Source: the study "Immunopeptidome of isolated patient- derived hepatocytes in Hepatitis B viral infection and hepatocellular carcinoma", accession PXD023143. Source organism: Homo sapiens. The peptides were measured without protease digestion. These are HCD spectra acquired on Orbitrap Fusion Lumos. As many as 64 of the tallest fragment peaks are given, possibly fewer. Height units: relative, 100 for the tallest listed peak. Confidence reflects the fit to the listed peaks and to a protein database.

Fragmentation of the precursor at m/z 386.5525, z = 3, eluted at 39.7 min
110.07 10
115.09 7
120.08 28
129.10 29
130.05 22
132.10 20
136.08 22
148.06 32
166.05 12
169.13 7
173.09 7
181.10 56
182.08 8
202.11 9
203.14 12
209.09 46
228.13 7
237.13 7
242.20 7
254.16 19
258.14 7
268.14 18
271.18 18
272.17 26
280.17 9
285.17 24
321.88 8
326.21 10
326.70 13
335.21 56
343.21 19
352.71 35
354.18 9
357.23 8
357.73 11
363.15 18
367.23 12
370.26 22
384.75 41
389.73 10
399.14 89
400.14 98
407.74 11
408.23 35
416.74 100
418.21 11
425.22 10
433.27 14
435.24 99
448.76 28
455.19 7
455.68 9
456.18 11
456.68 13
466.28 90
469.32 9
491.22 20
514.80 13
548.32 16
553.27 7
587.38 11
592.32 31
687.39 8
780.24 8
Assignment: EPVQRIPRY (near certain)
Modified residues: none
Elemental formula: C52H84N16O14
Calculated monoisotopic mass: 1156.6353 Da
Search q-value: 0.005
Observed mass: 1156.636 Da
Fragment annotation: 182.08: y1 | 435.24: y3 | 548.32: y4 | 352.71: y5^2 | 416.74: y6^2 | 466.28: y7^2 | 514.80: y8^2 | 418.21: y3-NH3 | 687.39: y5-NH3 | 408.23: y6-NH3^2 | 209.09: b2-H2O | 592.32: b5-H2O | 136.08: immonium Y